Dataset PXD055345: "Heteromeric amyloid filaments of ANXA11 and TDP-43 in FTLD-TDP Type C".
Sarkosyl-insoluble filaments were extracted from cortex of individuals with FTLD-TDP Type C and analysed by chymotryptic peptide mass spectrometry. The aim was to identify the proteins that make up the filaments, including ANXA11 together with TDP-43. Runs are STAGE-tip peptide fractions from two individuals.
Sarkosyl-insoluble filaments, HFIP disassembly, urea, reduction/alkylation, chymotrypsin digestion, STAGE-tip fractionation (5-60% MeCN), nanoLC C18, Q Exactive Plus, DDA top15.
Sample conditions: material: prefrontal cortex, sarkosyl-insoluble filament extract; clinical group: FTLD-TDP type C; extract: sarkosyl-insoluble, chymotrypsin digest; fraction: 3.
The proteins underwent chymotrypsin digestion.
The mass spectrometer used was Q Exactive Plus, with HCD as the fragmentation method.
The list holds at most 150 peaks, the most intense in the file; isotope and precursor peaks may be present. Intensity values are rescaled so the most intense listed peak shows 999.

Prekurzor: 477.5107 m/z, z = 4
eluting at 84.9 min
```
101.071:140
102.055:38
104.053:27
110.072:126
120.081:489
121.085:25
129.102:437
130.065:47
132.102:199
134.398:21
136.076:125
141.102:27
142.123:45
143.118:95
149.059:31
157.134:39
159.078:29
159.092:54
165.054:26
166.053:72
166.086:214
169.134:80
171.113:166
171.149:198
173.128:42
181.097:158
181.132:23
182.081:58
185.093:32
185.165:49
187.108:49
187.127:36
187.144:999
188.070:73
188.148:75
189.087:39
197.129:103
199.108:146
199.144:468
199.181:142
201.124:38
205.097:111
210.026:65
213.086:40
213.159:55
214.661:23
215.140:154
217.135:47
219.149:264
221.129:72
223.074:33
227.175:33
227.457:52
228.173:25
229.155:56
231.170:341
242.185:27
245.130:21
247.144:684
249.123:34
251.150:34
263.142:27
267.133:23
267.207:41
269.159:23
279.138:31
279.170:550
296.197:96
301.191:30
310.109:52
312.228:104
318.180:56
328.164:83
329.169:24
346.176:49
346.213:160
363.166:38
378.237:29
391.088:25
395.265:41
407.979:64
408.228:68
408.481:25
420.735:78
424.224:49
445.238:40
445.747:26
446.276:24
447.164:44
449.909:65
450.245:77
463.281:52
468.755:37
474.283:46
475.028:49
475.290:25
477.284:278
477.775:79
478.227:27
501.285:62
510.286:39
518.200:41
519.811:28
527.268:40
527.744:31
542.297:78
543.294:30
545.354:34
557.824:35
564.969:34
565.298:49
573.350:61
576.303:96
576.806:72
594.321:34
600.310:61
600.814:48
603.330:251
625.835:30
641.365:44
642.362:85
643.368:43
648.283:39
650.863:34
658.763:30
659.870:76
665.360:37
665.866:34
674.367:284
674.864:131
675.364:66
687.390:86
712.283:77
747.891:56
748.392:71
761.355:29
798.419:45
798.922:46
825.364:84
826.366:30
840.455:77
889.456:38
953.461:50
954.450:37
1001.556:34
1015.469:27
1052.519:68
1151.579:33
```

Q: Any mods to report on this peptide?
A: Yes, the peptide bears oxidation on M18.

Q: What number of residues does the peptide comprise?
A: 18 residues.

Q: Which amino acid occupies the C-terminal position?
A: It is methionine (M).

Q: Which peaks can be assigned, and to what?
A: 166.053 y1 | 223.074 y2 | 310.109 y3 | 447.164 y4 | 518.200 y5 | 712.283 y7 | 825.364 y8 | 953.461 y9 | 1052.519 y10 | 1151.579 y11 | 576.303 y11 2+ | 625.835 y12 2+ | 674.367 y13 2+ | 449.909 y13 3+ | 747.891 y14 2+ | 798.419 y15 2+ | 564.969 y16 3+ | 215.140 b2 | 102.055 y1-CH4SO | 648.283 y7-CH4SO | 642.362 y13-CH4SO 2+ | 665.360 y13-H2O 2+ | 197.129 b2-H2O | 542.297 b5-H2O | 187.144 a2 | 296.197 int(PVV) | 328.164 int(PTF-H2O) | 346.176 int(PTF) | 395.265 int(PVVV) | 641.365 int(PTFPVV) | 104.053 immonium M | 110.072 immonium H | 120.081 immonium F | 121.085 immonium F isotope | 188.148 a2 isotope | 329.169 int(PTF-H2O) isotope | 450.245 y13 3+ isotope | 565.298 y16 3+ isotope | 576.806 y11 2+ isotope | 665.866 y13-H2O 2+ isotope | 674.864 y13 2+ isotope | 675.364 y13 2+ 2nd isotope | 748.392 y14 2+ isotope | 798.922 y15 2+ isotope | 826.366 y8 isotope

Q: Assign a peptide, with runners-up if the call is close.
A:
- TLPTFPVVVKIGHAHSGM(+15.99)	almost certain, 99%

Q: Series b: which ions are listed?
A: b2.